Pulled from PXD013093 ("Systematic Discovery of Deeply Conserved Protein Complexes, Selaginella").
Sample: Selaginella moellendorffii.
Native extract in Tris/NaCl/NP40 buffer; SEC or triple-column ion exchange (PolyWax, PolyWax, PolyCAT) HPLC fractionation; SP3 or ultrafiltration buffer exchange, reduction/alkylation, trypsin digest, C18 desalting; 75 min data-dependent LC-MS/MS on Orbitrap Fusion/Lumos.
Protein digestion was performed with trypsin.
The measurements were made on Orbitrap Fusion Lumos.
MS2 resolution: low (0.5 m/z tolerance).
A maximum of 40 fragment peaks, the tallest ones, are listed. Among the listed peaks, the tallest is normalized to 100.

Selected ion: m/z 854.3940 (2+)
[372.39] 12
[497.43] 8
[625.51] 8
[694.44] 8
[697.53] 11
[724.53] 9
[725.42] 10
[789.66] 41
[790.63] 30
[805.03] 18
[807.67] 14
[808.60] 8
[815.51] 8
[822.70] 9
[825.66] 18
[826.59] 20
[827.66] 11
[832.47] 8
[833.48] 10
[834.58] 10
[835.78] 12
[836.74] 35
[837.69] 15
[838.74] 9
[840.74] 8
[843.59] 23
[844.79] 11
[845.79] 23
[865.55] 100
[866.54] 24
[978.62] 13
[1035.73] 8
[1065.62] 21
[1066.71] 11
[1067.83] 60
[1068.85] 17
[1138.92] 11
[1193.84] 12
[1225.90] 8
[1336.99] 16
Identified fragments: b5-H2O = 497.43; b6-H2O = 625.51; y5 = 697.53; y13-H2O^2+ = 724.53; b8-NH3 = 826.59; b8-NH3 iso1 = 827.66; b8 = 843.59; b8 iso1 = 844.79; precursor-H2O^2+ = 845.79; y7 = 865.55; y7 iso1 = 866.54; y8 = 978.62; y9 = 1065.62; y9 iso1 = 1066.71; y10 = 1193.84
Best match: ELSNAQSLPADYEDR
Confidence in the match: 90%
Other possibilities: none close
Mods: none; Chemical formula: C71H110N20O29; Theoretical neutral mass: 1706.7748 Da; Measured neutral mass: 1706.773 Da; Stretches of unproven order: E1-A5, P9-A10, D11-R15